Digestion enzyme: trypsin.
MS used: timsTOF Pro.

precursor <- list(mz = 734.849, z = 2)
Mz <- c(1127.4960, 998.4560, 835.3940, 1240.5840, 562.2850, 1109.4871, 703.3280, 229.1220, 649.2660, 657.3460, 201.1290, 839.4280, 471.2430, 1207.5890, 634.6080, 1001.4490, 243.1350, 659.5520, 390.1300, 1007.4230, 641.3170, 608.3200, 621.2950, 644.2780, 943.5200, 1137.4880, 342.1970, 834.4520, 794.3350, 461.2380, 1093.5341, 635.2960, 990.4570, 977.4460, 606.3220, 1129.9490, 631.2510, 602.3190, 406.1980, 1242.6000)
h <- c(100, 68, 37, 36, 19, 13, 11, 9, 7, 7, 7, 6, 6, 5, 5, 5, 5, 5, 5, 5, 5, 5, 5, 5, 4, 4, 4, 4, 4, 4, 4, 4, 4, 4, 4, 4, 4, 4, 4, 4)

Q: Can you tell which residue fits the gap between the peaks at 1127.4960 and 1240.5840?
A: The two peaks differ by 113.0880; this matches leucine or isoleucine (L/I), residue mass 113.0841.

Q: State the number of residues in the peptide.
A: 12 amino acid residues.

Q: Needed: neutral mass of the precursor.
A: It comes to 1467.683 Da, via (m/z − 1.00728) × 2.

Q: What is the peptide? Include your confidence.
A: DLIEYC(cam)LTEGQK, 99%

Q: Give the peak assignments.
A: 243.1350 int(IE) | 342.1970 b3 | 406.1980 int(IEY) | 461.2380 y4 | 471.2430 b4 | 562.2850 y5 | 657.3460 y6-H2O | 794.3350 b6 | 835.3940 y7 | 990.4570 b8-H2O | 998.4560 y8 | 1109.4871 y9-H2O | 1127.4960 y9 | 1240.5840 y10

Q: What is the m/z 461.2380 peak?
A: m/z: 461.2380 | Ion: y4 | Description: the last 4 residues (EGQK), charge 1+

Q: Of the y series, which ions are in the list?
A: y4, y5, y7, y8, y9 and y10.

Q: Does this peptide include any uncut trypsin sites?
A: No missed sites.

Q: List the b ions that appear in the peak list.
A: b3, b4 and b6.